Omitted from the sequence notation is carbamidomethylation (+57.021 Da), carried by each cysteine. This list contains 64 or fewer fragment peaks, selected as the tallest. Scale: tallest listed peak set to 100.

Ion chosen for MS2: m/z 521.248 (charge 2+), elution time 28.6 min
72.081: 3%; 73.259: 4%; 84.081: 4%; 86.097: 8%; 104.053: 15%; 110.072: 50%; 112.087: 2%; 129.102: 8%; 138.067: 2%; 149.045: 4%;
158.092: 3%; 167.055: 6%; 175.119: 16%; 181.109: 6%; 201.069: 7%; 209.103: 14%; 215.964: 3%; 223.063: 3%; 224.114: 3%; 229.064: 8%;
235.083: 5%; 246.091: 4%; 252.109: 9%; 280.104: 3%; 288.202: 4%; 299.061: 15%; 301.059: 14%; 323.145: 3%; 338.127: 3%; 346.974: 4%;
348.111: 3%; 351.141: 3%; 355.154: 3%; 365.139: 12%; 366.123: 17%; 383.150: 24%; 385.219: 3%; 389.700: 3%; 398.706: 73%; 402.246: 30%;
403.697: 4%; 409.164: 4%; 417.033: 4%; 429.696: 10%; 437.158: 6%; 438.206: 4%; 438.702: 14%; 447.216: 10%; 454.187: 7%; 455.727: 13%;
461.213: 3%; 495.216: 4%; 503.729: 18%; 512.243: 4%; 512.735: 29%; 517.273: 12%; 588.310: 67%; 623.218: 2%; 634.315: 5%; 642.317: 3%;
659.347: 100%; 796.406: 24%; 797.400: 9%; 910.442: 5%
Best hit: MNHAADNIR 99%
Mods: none | Theoretical neutral mass: 1040.4822 Da | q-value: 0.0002 | Protein: transketolase (tkt, D8DYQ1) | Location: 1-9 | Protein's organism: Segatella baroniae | Order not fixed by the main ion series: none
Assigned peaks: immonium L/I (86.097); immonium M (104.053); immonium H (110.072); immonium R-NH3 (112.087); y1-NH3 (158.092); y1 (175.119); internal-HA-CO (181.109); internal-HA (209.103); internal-NH-CO (224.114); b2-NH3 (229.064); b2 (246.091); internal-NH (252.109); y2 (288.202); internal-NHA (323.145); a3 (355.154); b3-H2O (365.139); b3-NH3 (366.123); b3 (383.150); y3-NH3 (385.219); y7-H2O++ (389.700); y7++ (398.706); y3 (402.246); b4-NH3 (437.158); y8-NH3++ (447.216); b4 (454.187); y8++ (455.727); p-H2O++ (512.243); p-NH3++ (512.735); y4 (517.273); y5 (588.310); b6-NH3 (623.218); y6-NH3 (642.317); y6 (659.347); y7 (796.406); y8 (910.442)

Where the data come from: Source organism: Segatella baroniae B14. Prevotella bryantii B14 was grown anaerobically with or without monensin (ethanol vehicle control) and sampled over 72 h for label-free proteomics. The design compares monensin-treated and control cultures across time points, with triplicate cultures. Sample details: strain: B14; material: cells; medium: M2-B. Proteolysis: trypsin. Mass spectrometer: Q Exactive HF. Fragmentation method: HCD.